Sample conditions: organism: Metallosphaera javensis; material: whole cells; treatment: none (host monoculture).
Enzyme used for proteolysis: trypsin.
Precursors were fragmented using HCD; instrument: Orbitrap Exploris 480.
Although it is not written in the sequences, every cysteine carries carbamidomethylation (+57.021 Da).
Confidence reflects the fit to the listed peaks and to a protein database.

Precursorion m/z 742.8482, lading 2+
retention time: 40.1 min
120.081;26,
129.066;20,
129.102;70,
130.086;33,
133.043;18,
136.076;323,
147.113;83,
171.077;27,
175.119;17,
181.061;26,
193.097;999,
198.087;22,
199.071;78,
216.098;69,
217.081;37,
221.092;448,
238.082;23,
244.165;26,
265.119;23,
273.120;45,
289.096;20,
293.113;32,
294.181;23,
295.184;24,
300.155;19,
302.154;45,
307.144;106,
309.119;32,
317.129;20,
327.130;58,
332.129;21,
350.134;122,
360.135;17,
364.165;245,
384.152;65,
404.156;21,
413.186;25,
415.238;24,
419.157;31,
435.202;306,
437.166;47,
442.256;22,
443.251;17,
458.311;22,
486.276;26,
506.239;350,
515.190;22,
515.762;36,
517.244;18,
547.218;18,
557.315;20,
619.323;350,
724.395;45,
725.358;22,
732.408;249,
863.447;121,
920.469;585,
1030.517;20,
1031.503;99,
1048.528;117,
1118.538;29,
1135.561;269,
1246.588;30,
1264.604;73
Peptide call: GYESQGMILAAGCK 0.99
Mods: only the fixed ones; Residues whose order the peaks leave open: G1-Y2
Fragment annotation: a2 at 193.097; y9 at 920.469; b2 at 221.092; y6 at 619.323; y5 at 506.239; Y immonium at 136.076; y4 at 435.202; y11 at 1135.561; y7 at 732.408; y3 at 364.165; b3 at 350.134; y8 at 863.447; y10 at 1048.528; y2 at 307.144; y10-NH3 at 1031.503; y1 at 147.113; int ES-H2O at 199.071; y12 at 1264.604; y1-H2O at 129.102; int SQ at 216.098; b4 at 437.166; int SQG at 273.120; int GMI at 302.154; int ES at 217.081; y1-NH3 at 130.086; int YE at 293.113; b4-H2O at 419.157; y12-H2O at 1246.588; y11-NH3 at 1118.538; int GMIL at 415.238; int YE-CO at 265.119; int SQ-H2O at 198.087; int QGM at 317.129; int AG at 129.066; int AGC at 289.096; b5-H2O at 547.218; C(cam) immonium at 133.043; int AAGC at 360.135